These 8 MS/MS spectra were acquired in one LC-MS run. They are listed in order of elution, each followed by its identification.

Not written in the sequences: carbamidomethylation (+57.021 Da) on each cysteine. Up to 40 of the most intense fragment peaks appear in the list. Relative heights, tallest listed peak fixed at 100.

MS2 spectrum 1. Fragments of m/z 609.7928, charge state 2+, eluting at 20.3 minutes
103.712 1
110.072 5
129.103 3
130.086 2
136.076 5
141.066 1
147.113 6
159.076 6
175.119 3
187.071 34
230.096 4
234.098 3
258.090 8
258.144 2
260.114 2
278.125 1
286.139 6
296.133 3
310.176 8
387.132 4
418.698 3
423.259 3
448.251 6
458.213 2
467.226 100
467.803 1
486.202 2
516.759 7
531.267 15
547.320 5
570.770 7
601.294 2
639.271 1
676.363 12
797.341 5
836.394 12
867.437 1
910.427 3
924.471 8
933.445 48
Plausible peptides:
#1 GEVPCEVTTAR (almost certain)
Calculated mass: 1217.5710 Da
Protein match: Oligomycin sensitivity conferral protein (PSYICH_LOCUS4849, A0A9P0CPJ2)
Organism: Psylliodes chrysocephalus
What each peak is: a2 (159.076), y1 (175.119), b2 (187.071), PC-CO internal (230.096), PC internal (258.090), a3 (258.144), b3 (286.139), PCE internal (387.132), y7++ (418.698), y4 (448.251), y8++ (467.226), EVPC internal (486.202), y9++ (516.759), y5 (547.320), y6 (676.363), y7 (836.394), y8 (933.445)
Probably co-isolated: GTHGSELDIYK/2 at m/z 610.30, with y1 (147.113), b3 (296.133), y2 (310.176), y3 (423.259), b8 (797.341), b9 (910.427), y8 (924.471)

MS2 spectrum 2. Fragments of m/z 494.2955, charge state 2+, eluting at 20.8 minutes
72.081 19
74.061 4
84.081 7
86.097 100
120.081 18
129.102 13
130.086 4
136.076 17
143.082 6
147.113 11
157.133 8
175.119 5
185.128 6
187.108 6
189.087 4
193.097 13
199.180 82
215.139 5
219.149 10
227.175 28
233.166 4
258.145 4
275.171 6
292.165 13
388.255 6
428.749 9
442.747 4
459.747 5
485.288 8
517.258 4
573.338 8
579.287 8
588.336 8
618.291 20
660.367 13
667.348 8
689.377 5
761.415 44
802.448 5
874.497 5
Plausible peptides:
#1 LLTSGQLQK (almost certain)
Calculated mass: 986.5760 Da
Protein match: Ubiquitin thioesterase (PSYICH_LOCUS5235, A0A9P0GBR0)
Organism: Psylliodes chrysocephalus
What each peak is: immonium T (74.061), immonium K-NH3 (84.081), immonium L/I (86.097), y1-H2O (129.102), y1-NH3 (130.086), y1 (147.113), TS internal (189.087), a2 (199.180), LT internal (215.139), b2 (227.175), y2-NH3 (258.145), y2 (275.171), y3 (388.255), y8-H2O++ (428.749), parent-H2O++ (485.288), y5 (573.338), y6 (660.367), y7 (761.415), y8 (874.497)

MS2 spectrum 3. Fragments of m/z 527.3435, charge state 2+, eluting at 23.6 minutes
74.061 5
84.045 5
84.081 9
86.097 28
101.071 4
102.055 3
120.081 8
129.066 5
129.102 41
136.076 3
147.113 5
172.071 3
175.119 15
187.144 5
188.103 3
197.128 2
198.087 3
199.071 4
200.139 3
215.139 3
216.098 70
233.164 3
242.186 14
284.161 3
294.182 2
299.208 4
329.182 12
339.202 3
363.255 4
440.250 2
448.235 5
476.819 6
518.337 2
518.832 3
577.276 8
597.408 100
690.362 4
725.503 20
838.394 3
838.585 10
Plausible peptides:
#1 TNLKPIIVR (almost certain)
Calculated mass: 1052.6706 Da
Protein match: non-specific serine/threonine protein kinase (PSYICH_LOCUS4557, A0A9P0CR31)
Organism: Psylliodes chrysocephalus
What each peak is: a1 (74.061), immonium K-NH3 (84.081), immonium L/I (86.097), y1 (175.119), a2 (188.103), b2-H2O (198.087), b2-NH3 (199.071), b2 (216.098), LK internal (242.186), y5++ (299.208), b3 (329.182), y6++ (363.255), b4-NH3 (440.250), y8++ (476.819), parent-H2O++ (518.337), parent-NH3++ (518.832), y5 (597.408), y6 (725.503), y7 (838.585)

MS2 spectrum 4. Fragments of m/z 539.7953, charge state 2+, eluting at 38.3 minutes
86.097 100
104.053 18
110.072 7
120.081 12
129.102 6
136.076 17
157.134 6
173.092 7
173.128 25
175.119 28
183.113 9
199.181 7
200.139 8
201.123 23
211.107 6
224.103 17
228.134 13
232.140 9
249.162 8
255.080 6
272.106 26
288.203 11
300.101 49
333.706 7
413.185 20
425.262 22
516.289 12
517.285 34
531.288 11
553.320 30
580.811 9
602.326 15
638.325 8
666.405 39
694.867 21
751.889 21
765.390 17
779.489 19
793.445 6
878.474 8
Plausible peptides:
#1 SIIYAAIDGR (highly likely)
Calculated mass: 1077.5819 Da
Protein match: Venom dipeptidyl peptidase 4 (PSYICH_LOCUS9167, A0A9P0GFI0)
Organism: Psylliodes chrysocephalus
What each peak is: immonium L/I (86.097), immonium Y (136.076), a2 (173.128), y1 (175.119), b2-H2O (183.113), b2 (201.123), y2 (232.140), y5 (531.288), y6 (602.326), y7 (765.390), y8 (878.474)

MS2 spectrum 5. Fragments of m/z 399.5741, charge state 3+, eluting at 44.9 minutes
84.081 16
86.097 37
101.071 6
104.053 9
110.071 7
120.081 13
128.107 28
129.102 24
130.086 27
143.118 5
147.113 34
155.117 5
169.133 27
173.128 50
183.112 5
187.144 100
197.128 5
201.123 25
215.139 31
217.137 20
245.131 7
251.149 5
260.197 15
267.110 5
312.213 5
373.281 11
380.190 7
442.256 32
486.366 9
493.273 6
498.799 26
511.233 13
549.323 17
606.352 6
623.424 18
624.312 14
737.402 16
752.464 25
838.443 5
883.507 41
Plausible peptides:
#1 VTLMEHLLLK (almost certain)
Calculated mass: 1195.6999 Da
What each peak is: immonium K-NH3 (84.081), immonium L/I (86.097), immonium M (104.053), immonium H (110.071), y1-H2O (129.102), y1-NH3 (130.086), y1 (147.113), a2 (173.128), b2-H2O (183.112), y3++ (187.144), TL-H2O internal (197.128), b2 (201.123), TL internal (215.139), LM-CO internal (217.137), LM internal (245.131), HL internal (251.149), y2 (260.197), EH internal (267.110), y5++ (312.213), y3 (373.281), EHL internal (380.190), y7++ (442.256), y4 (486.366), EHLL internal (493.273), y8++ (498.799), LMEH internal (511.233), y9++ (549.323), y5 (623.424), y6 (752.464), y7 (883.507)

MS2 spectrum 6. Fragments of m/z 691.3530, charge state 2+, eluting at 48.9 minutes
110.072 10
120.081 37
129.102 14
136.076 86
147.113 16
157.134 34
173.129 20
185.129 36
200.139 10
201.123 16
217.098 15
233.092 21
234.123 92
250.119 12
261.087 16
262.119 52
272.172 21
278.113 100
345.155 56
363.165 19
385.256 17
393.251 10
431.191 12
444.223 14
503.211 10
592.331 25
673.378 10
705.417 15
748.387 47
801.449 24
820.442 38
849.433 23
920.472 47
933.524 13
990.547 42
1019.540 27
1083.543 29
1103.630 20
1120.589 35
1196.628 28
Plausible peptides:
#1 NFTVATPEEFVK (almost certain)
Calculated mass: 1380.6925 Da
Protein match: Acetyl-CoA carboxylase (PSYICH_LOCUS350, A0A9P0CJ11)
Organism: Psylliodes chrysocephalus
What each peak is: immonium F (120.081), y1-H2O (129.102), y1 (147.113), TV-CO internal (173.129), TV internal (201.123), a2 (234.123), b2 (262.119), b3-H2O (345.155), b3 (363.165), y3 (393.251), b4-H2O (444.223), PEEF internal (503.211), y6 (748.387), y7 (849.433), y8 (920.472), y9 (1019.540), y10 (1120.589)
Probably co-isolated: YNLGIDIGTTSVK/2 at m/z 690.88, with b2 (278.113), y6 (592.331), y7 (705.417), y8 (820.442), y9 (933.524), y10 (990.547), y11 (1103.630)

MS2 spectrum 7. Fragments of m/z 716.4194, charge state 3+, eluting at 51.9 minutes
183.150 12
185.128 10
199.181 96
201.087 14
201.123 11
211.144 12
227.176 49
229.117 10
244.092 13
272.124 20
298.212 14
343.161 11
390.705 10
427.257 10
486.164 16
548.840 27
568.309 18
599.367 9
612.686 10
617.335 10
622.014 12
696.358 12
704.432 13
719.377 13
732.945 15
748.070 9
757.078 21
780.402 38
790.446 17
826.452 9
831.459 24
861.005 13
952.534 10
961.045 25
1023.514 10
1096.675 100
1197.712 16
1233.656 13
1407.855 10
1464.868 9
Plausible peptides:
#1 IIAEAANGPLTPAADQILLKK (highly likely)
Calculated mass: 2146.2362 Da
Protein match: glutamate dehydrogenase [NAD(P)(+)] (PSYICH_LOCUS13718, A0A9P0D849)
Organism: Psylliodes chrysocephalus
What each peak is: PL-CO internal (183.150), IA internal (185.128), a2 (199.181), AE internal (201.087), PL internal (211.144), b2 (227.176), DQ internal (244.092), AEA internal (272.124), b3 (298.212), AEAA internal (343.161), b4 (427.257), y10++ (548.840), y11++ (599.367), y13++ (704.432), y14++ (732.945), y17++ (861.005), y19-NH3++ (952.534), y19++ (961.045), y10 (1096.675), y11 (1197.712), y13 (1407.855), y14 (1464.868)

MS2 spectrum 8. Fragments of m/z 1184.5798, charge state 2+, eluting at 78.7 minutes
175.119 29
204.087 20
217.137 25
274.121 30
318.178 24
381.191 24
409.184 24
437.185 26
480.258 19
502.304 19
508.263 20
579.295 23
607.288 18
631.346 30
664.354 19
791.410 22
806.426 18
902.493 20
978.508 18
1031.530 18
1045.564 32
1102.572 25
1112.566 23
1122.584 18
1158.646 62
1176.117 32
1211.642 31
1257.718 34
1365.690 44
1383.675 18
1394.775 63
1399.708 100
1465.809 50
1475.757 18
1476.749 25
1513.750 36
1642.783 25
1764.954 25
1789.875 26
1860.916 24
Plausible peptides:
#1 GFGFVAFENPEAAETAVEALNGK (almost certain)
Calculated mass: 2367.1383 Da
Protein match: Polyadenylate-binding protein (PSYICH_LOCUS4465, A0A9P0CNQ4)
Organism: Psylliodes chrysocephalus
What each peak is: y3 (318.178), a4 (381.191), b4 (409.184), a5 (480.258), y5 (502.304), b5 (508.263), b6 (579.295), y6 (631.346), y9 (902.493), y10 (1031.530), y11 (1102.572), y14 (1399.708), y15 (1513.750), y16 (1642.783), y17 (1789.875), y18 (1860.916)

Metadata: The sample derives from Psylliodes chrysocephalus. The sample: material: whole body, adult females (pool of 4). Digestion: trypsin. Tandem mass spectra were obtained on Q Exactive by means of HCD fragmentation.